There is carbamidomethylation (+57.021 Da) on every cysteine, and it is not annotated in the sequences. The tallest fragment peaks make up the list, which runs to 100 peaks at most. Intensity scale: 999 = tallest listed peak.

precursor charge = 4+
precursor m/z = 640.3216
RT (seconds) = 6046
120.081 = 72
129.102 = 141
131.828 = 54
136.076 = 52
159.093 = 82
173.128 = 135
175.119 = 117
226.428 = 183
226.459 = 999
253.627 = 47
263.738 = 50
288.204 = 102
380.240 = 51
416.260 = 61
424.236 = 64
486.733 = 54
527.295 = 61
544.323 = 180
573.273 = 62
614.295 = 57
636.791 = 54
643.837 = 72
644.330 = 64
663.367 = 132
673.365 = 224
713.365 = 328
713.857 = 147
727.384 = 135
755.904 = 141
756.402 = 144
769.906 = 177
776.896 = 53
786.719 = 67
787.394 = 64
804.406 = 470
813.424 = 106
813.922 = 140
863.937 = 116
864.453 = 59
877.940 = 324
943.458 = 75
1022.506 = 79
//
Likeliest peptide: RQELEEAERVGAGLSEMEQQIR
Certainty: very high
Molecular formula: C104H176N34O39S
Calculated monoisotopic mass: 2557.2555 Da
Precursor mass error: +0.7 ppm
Bond coverage: 10 of 21
Protein: Laminin subunit gamma-3 (LAMC3, Q9Y6N6)
Species: Homo sapiens
Labelled peaks: 175.119 (y1), 288.204 (y2), 416.260 (y3), 527.295 (b4), 544.323 (y4), 673.365 (y5), 713.365 (b13²⁺), 769.906 (b14²⁺), 804.406 (y6), 813.424 (b15²⁺), 813.922 (b15²⁺ M+1), 877.940 (b16²⁺), 943.458 (b17²⁺)

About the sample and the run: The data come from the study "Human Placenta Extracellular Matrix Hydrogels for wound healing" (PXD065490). Taxonomy: Homo sapiens. Conditions of this sample: material: decellularized placental extracellular matrix. The protein sample was treated with trypsin for digestion. Measured on Orbitrap Exploris 480.